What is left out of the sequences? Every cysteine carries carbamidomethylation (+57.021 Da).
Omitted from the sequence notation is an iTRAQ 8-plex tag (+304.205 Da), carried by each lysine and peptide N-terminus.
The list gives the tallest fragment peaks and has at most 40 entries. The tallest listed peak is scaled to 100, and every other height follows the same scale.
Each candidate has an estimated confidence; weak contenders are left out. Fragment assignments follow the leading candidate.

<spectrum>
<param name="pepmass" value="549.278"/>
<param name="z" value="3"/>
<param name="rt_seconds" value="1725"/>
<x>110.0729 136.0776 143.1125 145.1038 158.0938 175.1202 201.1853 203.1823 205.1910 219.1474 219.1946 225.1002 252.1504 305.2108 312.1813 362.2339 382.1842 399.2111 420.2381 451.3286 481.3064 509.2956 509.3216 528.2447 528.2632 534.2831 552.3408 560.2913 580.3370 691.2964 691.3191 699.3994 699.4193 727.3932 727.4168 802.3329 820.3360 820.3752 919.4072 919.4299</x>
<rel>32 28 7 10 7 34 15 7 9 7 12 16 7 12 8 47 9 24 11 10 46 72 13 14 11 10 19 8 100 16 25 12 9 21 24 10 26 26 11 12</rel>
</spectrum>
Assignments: 175.1202 is y1, 312.1813 is y2, 399.2111 is y3, 528.2447 is y4, 691.3191 is y5, 919.4299 is y7, 362.2339 is b1, 509.2956 is b2, 580.3370 is b3, 727.4168 is b4, 158.0938 is y1-NH3, 382.1842 is y3-NH3, 802.3329 is y6-H2O, 481.3064 is a2, 552.3408 is a3, 699.4193 is a4, 225.1002 is internal SH, 110.0729 is imm H, 136.0776 is imm Y, 305.2108 is intact tag
First choice: GFAFVEYESHR (99%)
PTMs: only the fixed ones | Chemical formula: C69[13C]7H108N19[15N]O21 | Share of listed intensity explained: 69% | Bond coverage: 9 of 10 | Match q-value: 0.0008 | Order not fixed by the main ion series: V5-E6

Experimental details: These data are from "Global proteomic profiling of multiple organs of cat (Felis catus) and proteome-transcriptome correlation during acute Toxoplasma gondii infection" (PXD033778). Taxonomy: Felis catus. Sample conditions: time: 7 days post-infection. Proteins were proteolysed with trypsin. The mass spectrometer used for acquisition was TripleTOF 5600.